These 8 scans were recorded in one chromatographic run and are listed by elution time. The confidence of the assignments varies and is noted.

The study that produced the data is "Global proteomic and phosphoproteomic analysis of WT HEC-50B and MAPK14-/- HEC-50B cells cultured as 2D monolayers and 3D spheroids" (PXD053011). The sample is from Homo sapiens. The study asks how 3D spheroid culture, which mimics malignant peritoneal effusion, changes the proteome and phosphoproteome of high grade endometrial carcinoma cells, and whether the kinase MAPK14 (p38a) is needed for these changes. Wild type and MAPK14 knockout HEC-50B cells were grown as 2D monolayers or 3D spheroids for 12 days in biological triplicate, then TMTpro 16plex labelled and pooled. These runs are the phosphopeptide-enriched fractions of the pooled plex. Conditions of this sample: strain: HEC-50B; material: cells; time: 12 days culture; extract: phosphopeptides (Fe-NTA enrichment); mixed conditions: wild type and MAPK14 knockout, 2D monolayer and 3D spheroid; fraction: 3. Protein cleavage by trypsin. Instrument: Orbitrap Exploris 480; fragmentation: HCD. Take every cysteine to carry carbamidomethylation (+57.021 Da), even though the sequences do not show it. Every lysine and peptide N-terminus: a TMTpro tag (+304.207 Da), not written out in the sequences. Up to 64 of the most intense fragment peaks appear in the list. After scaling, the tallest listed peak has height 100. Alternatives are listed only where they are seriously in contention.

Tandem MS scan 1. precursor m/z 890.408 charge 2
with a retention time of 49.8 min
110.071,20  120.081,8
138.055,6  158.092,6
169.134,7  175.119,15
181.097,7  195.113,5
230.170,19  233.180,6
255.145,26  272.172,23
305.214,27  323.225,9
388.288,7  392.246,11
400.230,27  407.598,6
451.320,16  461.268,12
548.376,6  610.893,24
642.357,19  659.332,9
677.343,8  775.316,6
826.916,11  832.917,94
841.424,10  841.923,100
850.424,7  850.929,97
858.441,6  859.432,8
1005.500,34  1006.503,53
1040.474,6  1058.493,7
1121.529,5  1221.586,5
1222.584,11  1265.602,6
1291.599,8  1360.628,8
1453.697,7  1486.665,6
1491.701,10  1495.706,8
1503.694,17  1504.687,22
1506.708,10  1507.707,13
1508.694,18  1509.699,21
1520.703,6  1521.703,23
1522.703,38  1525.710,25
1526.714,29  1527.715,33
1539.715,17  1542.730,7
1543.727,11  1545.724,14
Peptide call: SS(+79.97)TDFSELEQPR
Conf.: 95%
Alternatives: none found
Share of listed intensity explained: 21% | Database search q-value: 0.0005 | Organism: Homo sapiens
Explained peaks:
110.071,20[unknown]  120.081,8[imm(F)]
138.055,6[unknown]  158.092,6[y1-NH3]
169.134,7[unknown]  175.119,15[y1]
181.097,7[unknown]  195.113,5[unknown]
230.170,19[unknown]  233.180,6[unknown]
255.145,26[y2-NH3]  272.172,23[y2]
305.214,27[tag ion]  323.225,9[unknown]
388.288,7[unknown]  392.246,11[b1]
400.230,27[y3]  407.598,6[unknown]
451.320,16[unknown]  461.268,12[b2-H3PO4]
548.376,6[unknown]  610.893,24[unknown]
642.357,19[y5]  659.332,9[unknown]
677.343,8[b4-H3PO4]  775.316,6[b4]
826.916,11[unknown]  832.917,94[unknown]
841.424,10[parent-H3PO4 2+]  841.923,100[unknown]
850.424,7[unknown]  850.929,97[unknown]
858.441,6[unknown]  859.432,8[unknown]
1005.500,34[y8]  1006.503,53[unknown]
1040.474,6[unknown]  1058.493,7[unknown]
1121.529,5[unknown]  1221.586,5[y10]
1222.584,11[unknown]  1265.602,6[unknown]
1291.599,8[unknown]  1360.628,8[unknown]
1453.697,7[unknown]  1486.665,6[unknown]
1491.701,10[unknown]  1495.706,8[unknown]
1503.694,17[unknown]  1504.687,22[unknown]
1506.708,10[unknown]  1507.707,13[unknown]
1508.694,18[unknown]  1509.699,21[unknown]
1520.703,6[unknown]  1521.703,23[unknown]
1522.703,38[unknown]  1525.710,25[unknown]
1526.714,29[unknown]  1527.715,33[unknown]
1539.715,17[unknown]  1542.730,7[unknown]
1543.727,11[unknown]  1545.724,14[unknown]

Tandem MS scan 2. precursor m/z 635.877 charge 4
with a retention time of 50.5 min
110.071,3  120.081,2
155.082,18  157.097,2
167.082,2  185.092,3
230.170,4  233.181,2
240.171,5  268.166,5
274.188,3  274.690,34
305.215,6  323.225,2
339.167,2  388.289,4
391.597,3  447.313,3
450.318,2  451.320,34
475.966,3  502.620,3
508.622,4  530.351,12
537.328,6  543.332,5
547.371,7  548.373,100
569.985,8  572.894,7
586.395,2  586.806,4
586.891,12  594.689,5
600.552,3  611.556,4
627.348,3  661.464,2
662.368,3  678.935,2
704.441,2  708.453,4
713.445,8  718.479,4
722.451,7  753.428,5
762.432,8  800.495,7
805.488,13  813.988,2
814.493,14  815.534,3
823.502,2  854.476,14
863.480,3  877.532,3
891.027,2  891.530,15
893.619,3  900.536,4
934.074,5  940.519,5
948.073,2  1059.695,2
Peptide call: KRPS(+79.97)LPSSPSPGLPK
Conf.: 99%
Alternatives: none found
Share of listed intensity explained: 68% | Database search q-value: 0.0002 | Organism: Homo sapiens
Explained peaks:
110.071,3[unknown]  120.081,2[unknown]
155.082,18[int. PG]  157.097,2[int. PS-CO]
167.082,2[int. PS-H2O]  185.092,3[int. PS]
230.170,4[unknown]  233.181,2[unknown]
240.171,5[unknown]  268.166,5[int. PGL]
274.188,3[unknown]  274.690,34[y2 2+]
305.215,6[tag ion]  323.225,2[unknown]
339.167,2[int. PSPG]  388.289,4[unknown]
391.597,3[unknown]  447.313,3[b2 2+]
450.318,2[unknown]  451.320,34[y1]
475.966,3[unknown]  502.620,3[unknown]
508.622,4[unknown]  530.351,12[b4-H3PO4 2+]
537.328,6[unknown]  543.332,5[unknown]
547.371,7[unknown]  548.373,100[y2]
569.985,8[unknown]  572.894,7[unknown]
586.395,2[unknown]  586.806,4[unknown]
586.891,12[b5-H3PO4 2+]  594.689,5[unknown]
600.552,3[unknown]  611.556,4[unknown]
627.348,3[b12 3+]  661.464,2[y3]
662.368,3[unknown]  678.935,2[b7-H3PO4 2+]
704.441,2[unknown]  708.453,4[unknown]
713.445,8[unknown]  718.479,4[y4]
722.451,7[b8-H3PO4 2+]  753.428,5[unknown]
762.432,8[b8-H2O 2+]  800.495,7[unknown]
805.488,13[unknown]  813.988,2[unknown]
814.493,14[b10-H3PO4 2+]  815.534,3[y5]
823.502,2[unknown]  854.476,14[b10-H2O 2+]
863.480,3[b10 2+]  877.532,3[unknown]
891.027,2[unknown]  891.530,15[b12-H3PO4 2+]
893.619,3[b2]  900.536,4[unknown]
934.074,5[unknown]  940.519,5[b12 2+]
948.073,2[b13-H3PO4 2+]  1059.695,2[b4-H3PO4]

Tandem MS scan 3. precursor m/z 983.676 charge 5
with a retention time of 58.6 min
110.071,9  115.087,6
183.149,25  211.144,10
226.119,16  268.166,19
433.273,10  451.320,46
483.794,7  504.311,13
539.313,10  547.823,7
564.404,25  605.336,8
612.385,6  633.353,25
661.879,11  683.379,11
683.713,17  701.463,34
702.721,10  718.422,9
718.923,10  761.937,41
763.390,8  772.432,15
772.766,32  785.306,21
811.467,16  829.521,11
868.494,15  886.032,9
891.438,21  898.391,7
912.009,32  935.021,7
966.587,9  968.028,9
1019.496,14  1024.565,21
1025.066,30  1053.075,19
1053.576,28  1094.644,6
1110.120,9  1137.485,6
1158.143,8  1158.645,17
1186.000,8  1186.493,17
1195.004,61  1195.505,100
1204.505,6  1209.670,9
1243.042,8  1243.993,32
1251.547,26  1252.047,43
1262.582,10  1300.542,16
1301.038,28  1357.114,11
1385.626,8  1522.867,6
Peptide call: GAAEEEQQDS(+79.97)GSEPRGDEDDIPLGPQSNVSLLDQHQHLK
Conf.: 50%
Alternatives: GAAEEEQQDSGS(+79.97)EPRGDEDDIPLGPQSNVSLLDQHQHLK (45%)
Organism: Homo sapiens
Explained peaks, assuming the first:
110.071,9[imm(H)]  115.087,6[unknown]
183.149,25[int. IP-CO]  211.144,10[int. IP]
226.119,16[int. PQ]  268.166,19[int. PLG]
433.273,10[b2]  451.320,46[y1]
483.794,7[y5 2+]  504.311,13[b3]
539.313,10[y6-NH3 2+]  547.823,7[y6 2+]
564.404,25[y2]  605.336,8[y7 2+]
612.385,6[unknown]  633.353,25[b4]
661.879,11[y8 2+]  683.379,11[y15 3+]
683.713,17[y15 3+ iso1]  701.463,34[y3]
702.721,10[unknown]  718.422,9[y9 2+]
718.923,10[y9 2+ iso1]  761.937,41[y10 2+]
763.390,8[unknown]  772.432,15[y18 3+]
772.766,32[y18 3+ iso1]  785.306,21[unknown]
811.467,16[y11 2+]  829.521,11[y4]
868.494,15[y12 2+]  886.032,9[unknown]
891.438,21[b6]  898.391,7[unknown]
912.009,32[y13 2+]  935.021,7[unknown]
966.587,9[y5]  968.028,9[unknown]
1019.496,14[b7]  1024.565,21[y15 2+]
1025.066,30[y15 2+ iso1]  1053.075,19[y16 2+]
1053.576,28[y16 2+ iso1]  1094.644,6[y6]
1110.120,9[unknown]  1137.485,6[b19-H3PO4 2+]
1158.143,8[y18 2+]  1158.645,17[y18 2+ iso1]
1186.000,8[unknown]  1186.493,17[unknown]
1195.004,61[b20-H3PO4 2+]  1195.505,100[b20-H3PO4 2+ iso1]
1204.505,6[unknown]  1209.670,9[y7]
1243.042,8[unknown]  1243.993,32[b20 2+]
1251.547,26[b21-H3PO4 2+]  1252.047,43[b21-H3PO4 2+ iso1]
1262.582,10[b9]  1300.542,16[b21 2+]
1301.038,28[b21 2+ iso1]  1357.114,11[unknown]
1385.626,8[unknown]  1522.867,6[y10]

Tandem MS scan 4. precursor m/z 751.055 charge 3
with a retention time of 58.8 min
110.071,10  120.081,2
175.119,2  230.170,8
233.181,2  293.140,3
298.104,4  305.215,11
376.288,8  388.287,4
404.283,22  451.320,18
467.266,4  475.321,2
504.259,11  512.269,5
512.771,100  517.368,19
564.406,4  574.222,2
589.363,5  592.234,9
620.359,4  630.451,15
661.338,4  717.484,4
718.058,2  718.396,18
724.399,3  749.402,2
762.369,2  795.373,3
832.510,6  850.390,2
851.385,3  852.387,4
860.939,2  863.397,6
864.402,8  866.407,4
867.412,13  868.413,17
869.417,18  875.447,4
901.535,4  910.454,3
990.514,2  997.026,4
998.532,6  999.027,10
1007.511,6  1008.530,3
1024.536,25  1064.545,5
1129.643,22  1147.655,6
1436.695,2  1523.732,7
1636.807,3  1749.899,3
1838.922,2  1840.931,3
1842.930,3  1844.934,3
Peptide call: VLISDS(+79.97)LDPCCRK
Conf.: 99%
Alternatives: none found
Share of listed intensity explained: 61% | Organism: Homo sapiens
Explained peaks:
110.071,10[unknown]  120.081,2[unknown]
175.119,2[unknown]  230.170,8[unknown]
233.181,2[unknown]  293.140,3[unknown]
298.104,4[unknown]  305.215,11[tag ion]
376.288,8[a1]  388.287,4[unknown]
404.283,22[b1]  451.320,18[y1]
467.266,4[unknown]  475.321,2[unknown]
504.259,11[y5-NH3 2+]  512.269,5[unknown]
512.771,100[y5 2+]  517.368,19[b2]
564.406,4[unknown]  574.222,2[int. PCCR]
589.363,5[unknown]  592.234,9[unknown]
620.359,4[unknown]  630.451,15[b3]
661.338,4[y8-H3PO4 2+]  717.484,4[b4]
718.058,2[unknown]  718.396,18[parent-H3PO4 3+]
724.399,3[unknown]  749.402,2[unknown]
762.369,2[y10-H3PO4 2+]  795.373,3[unknown]
832.510,6[b5]  850.390,2[unknown]
851.385,3[unknown]  852.387,4[unknown]
860.939,2[unknown]  863.397,6[unknown]
864.402,8[unknown]  866.407,4[unknown]
867.412,13[unknown]  868.413,17[unknown]
869.417,18[unknown]  875.447,4[y12-H3PO4 2+]
901.535,4[b6-H3PO4]  910.454,3[y4-NH3]
990.514,2[unknown]  997.026,4[unknown]
998.532,6[unknown]  999.027,10[unknown]
1007.511,6[y5-NH3]  1008.530,3[unknown]
1024.536,25[y5]  1064.545,5[unknown]
1129.643,22[b8-H3PO4]  1147.655,6[unknown]
1436.695,2[y9-H3PO4]  1523.732,7[y10-H3PO4]
1636.807,3[y11-H3PO4]  1749.899,3[y12-H3PO4]
1838.922,2[unknown]  1840.931,3[unknown]
1842.930,3[unknown]  1844.934,3[unknown]

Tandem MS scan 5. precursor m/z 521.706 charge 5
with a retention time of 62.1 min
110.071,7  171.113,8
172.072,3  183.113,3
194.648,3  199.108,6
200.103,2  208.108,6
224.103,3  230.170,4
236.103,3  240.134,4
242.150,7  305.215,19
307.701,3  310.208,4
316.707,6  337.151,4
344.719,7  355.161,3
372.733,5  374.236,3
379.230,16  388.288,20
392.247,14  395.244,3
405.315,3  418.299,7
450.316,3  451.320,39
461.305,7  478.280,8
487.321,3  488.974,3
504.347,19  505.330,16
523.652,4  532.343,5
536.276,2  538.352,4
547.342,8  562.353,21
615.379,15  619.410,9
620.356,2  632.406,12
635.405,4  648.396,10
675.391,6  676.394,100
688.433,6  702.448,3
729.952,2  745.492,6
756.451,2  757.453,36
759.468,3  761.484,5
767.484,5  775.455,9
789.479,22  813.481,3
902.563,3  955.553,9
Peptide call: SLGNILQAKPTSS(+79.97)PAK
Conf.: 98%
Alternatives: none found
Share of listed intensity explained: 60% | Organism: Homo sapiens
Explained peaks:
110.071,7[unknown]  171.113,8[int. LG]
172.072,3[int. GN]  183.113,3[unknown]
194.648,3[unknown]  199.108,6[int. PT]
200.103,2[int. QA]  208.108,6[unknown]
224.103,3[unknown]  230.170,4[unknown]
236.103,3[unknown]  240.134,4[unknown]
242.150,7[int. LQ]  305.215,19[tag ion]
307.701,3[unknown]  310.208,4[y3 2+]
316.707,6[unknown]  337.151,4[unknown]
344.719,7[y4-H3PO4 2+]  355.161,3[unknown]
372.733,5[unknown]  374.236,3[unknown]
379.230,16[unknown]  388.288,20[unknown]
392.247,14[b1]  395.244,3[unknown]
405.315,3[unknown]  418.299,7[unknown]
450.316,3[unknown]  451.320,39[y1]
461.305,7[unknown]  478.280,8[unknown]
487.321,3[b2-H2O]  488.974,3[unknown]
504.347,19[y2-H2O]  505.330,16[b2]
523.652,4[unknown]  532.343,5[unknown]
536.276,2[y7 2+]  538.352,4[unknown]
547.342,8[unknown]  562.353,21[b3]
615.379,15[unknown]  619.410,9[y3]
620.356,2[unknown]  632.406,12[int. QAK]
635.405,4[unknown]  648.396,10[a4]
675.391,6[unknown]  676.394,100[b4]
688.433,6[y4-H3PO4]  702.448,3[int. AKPT]
729.952,2[unknown]  745.492,6[int. LQAK]
756.451,2[unknown]  757.453,36[unknown]
759.468,3[unknown]  761.484,5[a5]
767.484,5[b9 2+]  775.455,9[unknown]
789.479,22[b5]  813.481,3[unknown]
902.563,3[b6]  955.553,9[unknown]

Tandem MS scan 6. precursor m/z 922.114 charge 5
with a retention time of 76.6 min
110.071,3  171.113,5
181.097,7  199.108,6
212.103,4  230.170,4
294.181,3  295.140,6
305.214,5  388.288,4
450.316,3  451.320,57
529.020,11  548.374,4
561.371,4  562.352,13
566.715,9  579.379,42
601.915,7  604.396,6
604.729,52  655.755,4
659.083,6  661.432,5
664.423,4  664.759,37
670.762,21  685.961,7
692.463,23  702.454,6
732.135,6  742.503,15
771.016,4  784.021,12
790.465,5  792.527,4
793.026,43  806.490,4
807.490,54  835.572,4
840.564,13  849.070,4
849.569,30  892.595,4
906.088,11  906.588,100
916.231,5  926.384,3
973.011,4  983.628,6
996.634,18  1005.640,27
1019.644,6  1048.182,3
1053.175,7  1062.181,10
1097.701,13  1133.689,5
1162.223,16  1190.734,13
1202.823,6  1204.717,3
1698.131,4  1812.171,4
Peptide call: RKPVLPALTINPTIAEGPS(+79.97)PTSEGASEANLVDLQK
Conf.: 30%
Alternatives: RKPVLPALTINPTIAEGPSPTS(+79.97)EGASEANLVDLQK (25%); RKPVLPALTINPTIAEGPSPTSEGAS(+79.97)EANLVDLQK (25%); RKPVLPALTINPTIAEGPSPT(+79.97)SEGASEANLVDLQK (15%)
Organism: Homo sapiens
Explained peaks, assuming the first:
110.071,3[unknown]  171.113,5[int. PT-CO]
181.097,7[int. PT-H2O]  199.108,6[int. PT]
212.103,4[int. NP]  230.170,4[unknown]
294.181,3[unknown]  295.140,6[unknown]
305.214,5[tag ion]  388.288,4[unknown]
450.316,3[unknown]  451.320,57[y1]
529.020,11[b9 3+]  548.374,4[unknown]
561.371,4[y2-H2O]  562.352,13[y2-NH3]
566.715,9[b10 3+]  579.379,42[y2]
601.915,7[b5 2+]  604.396,6[unknown]
604.729,52[b11 3+]  655.755,4[unknown]
659.083,6[unknown]  661.432,5[unknown]
664.423,4[unknown]  664.759,37[unknown]
670.762,21[b13 3+]  685.961,7[b7 2+]
692.463,23[y3]  702.454,6[unknown]
732.135,6[b15 3+]  742.503,15[b8 2+]
771.016,4[unknown]  784.021,12[b9-H2O 2+]
790.465,5[y4-NH3]  792.527,4[unknown]
793.026,43[b9 2+]  806.490,4[unknown]
807.490,54[y4]  835.572,4[unknown]
840.564,13[b10-H2O 2+]  849.070,4[unknown]
849.569,30[b10 2+]  892.595,4[unknown]
906.088,11[unknown]  906.588,100[b11 2+]
916.231,5[unknown]  926.384,3[unknown]
973.011,4[y16-H2O 2+]  983.628,6[unknown]
996.634,18[b13-H2O 2+]  1005.640,27[b13 2+]
1019.644,6[y6]  1048.182,3[unknown]
1053.175,7[b14-H2O 2+]  1062.181,10[b14 2+]
1097.701,13[b15 2+]  1133.689,5[y7]
1162.223,16[b16 2+]  1190.734,13[b17 2+]
1202.823,6[b5]  1204.717,3[y8]
1698.131,4[b10]  1812.171,4[b11]

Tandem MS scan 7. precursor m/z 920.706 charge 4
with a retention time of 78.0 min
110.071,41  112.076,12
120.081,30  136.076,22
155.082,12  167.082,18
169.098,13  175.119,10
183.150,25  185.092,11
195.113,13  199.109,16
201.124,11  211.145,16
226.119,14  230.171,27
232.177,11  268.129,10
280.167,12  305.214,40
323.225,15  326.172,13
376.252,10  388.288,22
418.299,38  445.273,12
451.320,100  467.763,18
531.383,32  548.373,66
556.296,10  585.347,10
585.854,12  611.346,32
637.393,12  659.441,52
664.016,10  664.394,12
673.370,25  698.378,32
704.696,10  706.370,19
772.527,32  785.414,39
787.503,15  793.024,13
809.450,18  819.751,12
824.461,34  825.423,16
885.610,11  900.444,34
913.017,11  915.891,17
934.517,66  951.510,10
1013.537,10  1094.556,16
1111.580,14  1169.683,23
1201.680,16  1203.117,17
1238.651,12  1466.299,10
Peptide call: LLQLLTCSSDDRGHSSLTNS(+79.97)PLDSSCK
Conf.: 40%
Alternatives: LLQLLT(+79.97)CSSDDRGHSSLTNSPLDSSCK (15%); LLQLLTCSSDDRGHS(+79.97)SLTNSPLDSSCK (10%); LLQLLTCS(+79.97)SDDRGHSSLTNSPLDSSCK (10%); anything else (25%)
Explained peaks, assuming the first:
110.071,41[imm(H)]  112.076,12[unknown]
120.081,30[unknown]  136.076,22[unknown]
155.082,12[unknown]  167.082,18[unknown]
169.098,13[unknown]  175.119,10[unknown]
183.150,25[unknown]  185.092,11[unknown]
195.113,13[unknown]  199.109,16[unknown]
201.124,11[unknown]  211.145,16[unknown]
226.119,14[unknown]  230.171,27[unknown]
232.177,11[unknown]  268.129,10[unknown]
280.167,12[unknown]  305.214,40[tag ion]
323.225,15[unknown]  326.172,13[int. PLD]
376.252,10[unknown]  388.288,22[unknown]
418.299,38[b1]  445.273,12[unknown]
451.320,100[y1]  467.763,18[unknown]
531.383,32[b2]  548.373,66[unknown]
556.296,10[unknown]  585.347,10[unknown]
585.854,12[unknown]  611.346,32[y2]
637.393,12[unknown]  659.441,52[b3]
664.016,10[unknown]  664.394,12[unknown]
673.370,25[unknown]  698.378,32[y3]
704.696,10[unknown]  706.370,19[unknown]
772.527,32[b4]  785.414,39[y4]
787.503,15[unknown]  793.024,13[unknown]
809.450,18[unknown]  819.751,12[unknown]
824.461,34[unknown]  825.423,16[unknown]
885.610,11[b5]  900.444,34[y5]
913.017,11[unknown]  915.891,17[unknown]
934.517,66[unknown]  951.510,10[unknown]
1013.537,10[unknown]  1094.556,16[unknown]
1111.580,14[unknown]  1169.683,23[unknown]
1201.680,16[unknown]  1203.117,17[unknown]
1238.651,12[unknown]  1466.299,10[unknown]

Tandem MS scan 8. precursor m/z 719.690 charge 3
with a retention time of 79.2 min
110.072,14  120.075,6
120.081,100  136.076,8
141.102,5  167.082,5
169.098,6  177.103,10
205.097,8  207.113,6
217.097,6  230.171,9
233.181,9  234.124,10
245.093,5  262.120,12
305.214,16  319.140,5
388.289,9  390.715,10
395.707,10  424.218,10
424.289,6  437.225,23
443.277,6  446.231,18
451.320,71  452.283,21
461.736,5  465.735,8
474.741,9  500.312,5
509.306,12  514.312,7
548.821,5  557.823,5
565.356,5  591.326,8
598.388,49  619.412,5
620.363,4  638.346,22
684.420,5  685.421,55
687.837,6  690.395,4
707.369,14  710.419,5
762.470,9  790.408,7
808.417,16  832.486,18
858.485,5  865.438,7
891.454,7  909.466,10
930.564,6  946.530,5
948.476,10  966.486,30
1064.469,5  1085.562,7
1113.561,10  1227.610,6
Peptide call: FGES(+79.97)TTGFNFSFK
Conf.: 75%
Alternatives: FGEST(+79.97)TGFNFSFK (15%); FGESTT(+79.97)GFNFSFK (10%)
Organism: Homo sapiens
Explained peaks, assuming the first:
110.072,14[unknown]  120.075,6[unknown]
120.081,100[imm(F)]  136.076,8[unknown]
141.102,5[unknown]  167.082,5[unknown]
169.098,6[unknown]  177.103,10[int. GF-CO]
205.097,8[int. GF]  207.113,6[unknown]
217.097,6[unknown]  230.171,9[unknown]
233.181,9[unknown]  234.124,10[int. FN-CO]
245.093,5[unknown]  262.120,12[int. FN]
305.214,16[tag ion]  319.140,5[int. GFN]
388.289,9[unknown]  390.715,10[unknown]
395.707,10[unknown]  424.218,10[unknown]
424.289,6[a1]  437.225,23[unknown]
443.277,6[unknown]  446.231,18[unknown]
451.320,71[y1]  452.283,21[b1]
461.736,5[unknown]  465.735,8[unknown]
474.741,9[unknown]  500.312,5[unknown]
509.306,12[b2]  514.312,7[unknown]
548.821,5[unknown]  557.823,5[unknown]
565.356,5[unknown]  591.326,8[unknown]
598.388,49[y2]  619.412,5[unknown]
620.363,4[unknown]  638.346,22[b3]
684.420,5[unknown]  685.421,55[y3]
687.837,6[unknown]  690.395,4[unknown]
707.369,14[b4-H3PO4]  710.419,5[unknown]
762.470,9[unknown]  790.408,7[unknown]
808.417,16[b5-H3PO4]  832.486,18[y4]
858.485,5[unknown]  865.438,7[unknown]
891.454,7[unknown]  909.466,10[b6-H3PO4]
930.564,6[unknown]  946.530,5[y5]
948.476,10[unknown]  966.486,30[b7-H3PO4]
1064.469,5[b7]  1085.562,7[unknown]
1113.561,10[b8-H3PO4]  1227.610,6[unknown]